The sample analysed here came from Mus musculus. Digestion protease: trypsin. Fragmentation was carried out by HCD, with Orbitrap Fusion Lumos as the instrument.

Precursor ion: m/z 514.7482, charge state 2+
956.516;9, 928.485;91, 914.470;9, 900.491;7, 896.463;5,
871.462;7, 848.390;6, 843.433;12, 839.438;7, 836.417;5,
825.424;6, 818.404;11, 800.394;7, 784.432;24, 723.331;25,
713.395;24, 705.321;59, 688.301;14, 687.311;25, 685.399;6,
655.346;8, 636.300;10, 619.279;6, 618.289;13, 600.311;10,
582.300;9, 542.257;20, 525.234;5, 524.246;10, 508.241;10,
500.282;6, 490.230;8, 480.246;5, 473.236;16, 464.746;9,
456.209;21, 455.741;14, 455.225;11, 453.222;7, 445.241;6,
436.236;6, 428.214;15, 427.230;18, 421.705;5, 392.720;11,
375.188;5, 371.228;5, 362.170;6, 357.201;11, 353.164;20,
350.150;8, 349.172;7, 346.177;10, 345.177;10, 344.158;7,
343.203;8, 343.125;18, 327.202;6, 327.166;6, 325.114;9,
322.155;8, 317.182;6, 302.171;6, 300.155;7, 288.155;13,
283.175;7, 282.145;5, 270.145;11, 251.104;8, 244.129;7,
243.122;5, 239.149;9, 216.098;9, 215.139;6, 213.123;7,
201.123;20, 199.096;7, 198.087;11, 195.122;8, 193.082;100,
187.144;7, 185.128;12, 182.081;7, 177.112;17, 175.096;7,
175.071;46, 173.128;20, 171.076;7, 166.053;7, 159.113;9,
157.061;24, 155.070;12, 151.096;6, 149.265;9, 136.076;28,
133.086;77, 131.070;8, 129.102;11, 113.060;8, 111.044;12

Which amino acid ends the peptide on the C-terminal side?
S, serine.

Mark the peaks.
y2 193.082
b2 216.098
b5 473.236
b6 636.300
b7 723.331
b8 836.417
y2-18 175.071
y3-18 288.155
y4-18 375.188
b2-18 198.087
b4-17 343.125
b5-18 455.225
b5-17 456.209
b6-18 618.289
b6-17 619.279
b7-18 705.321
b8-18 818.404
a5 445.241
int SSGL 345.177
Imm-Y 136.076

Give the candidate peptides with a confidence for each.
QSSGLYSLSS - confident, 99%

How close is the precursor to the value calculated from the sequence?
The error is -0.3 ppm, given a calculated m/z of 514.7484.